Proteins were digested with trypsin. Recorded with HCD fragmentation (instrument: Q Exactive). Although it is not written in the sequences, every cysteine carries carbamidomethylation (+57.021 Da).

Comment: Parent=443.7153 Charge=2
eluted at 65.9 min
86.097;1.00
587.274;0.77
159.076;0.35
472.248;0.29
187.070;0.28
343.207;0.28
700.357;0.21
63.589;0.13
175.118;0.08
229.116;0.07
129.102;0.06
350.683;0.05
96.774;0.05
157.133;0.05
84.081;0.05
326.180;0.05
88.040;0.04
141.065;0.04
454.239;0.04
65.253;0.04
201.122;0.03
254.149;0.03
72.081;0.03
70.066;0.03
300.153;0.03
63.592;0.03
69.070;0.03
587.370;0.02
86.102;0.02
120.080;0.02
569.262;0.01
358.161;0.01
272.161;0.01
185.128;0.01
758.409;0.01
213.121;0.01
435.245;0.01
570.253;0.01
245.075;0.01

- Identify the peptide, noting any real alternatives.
  DAIDEPAR [99%]

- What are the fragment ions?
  {"y1": 175.118, "y3": 343.207, "y4": 472.248, "y5": 587.274, "y6": 700.357, "y6(2+)": 350.683, "b2": 187.070, "b3": 300.153, "y3-17": 326.180, "y4-18": 454.239, "y5-18": 569.262, "y5-17": 570.253, "a1": 88.040, "a2": 159.076, "a3": 272.161, "internal-AI-28": 157.133, "internal-AI": 185.128, "internal-ID-28": 201.122, "internal-ID": 229.116, "internal-DE": 245.075, "internal-IDE": 358.161, "imm(P)": 70.066, "imm(L/I)": 86.097}

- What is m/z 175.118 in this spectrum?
  The signal at m/z 175.118 is annotated y1: the last residue (R), charge 1+.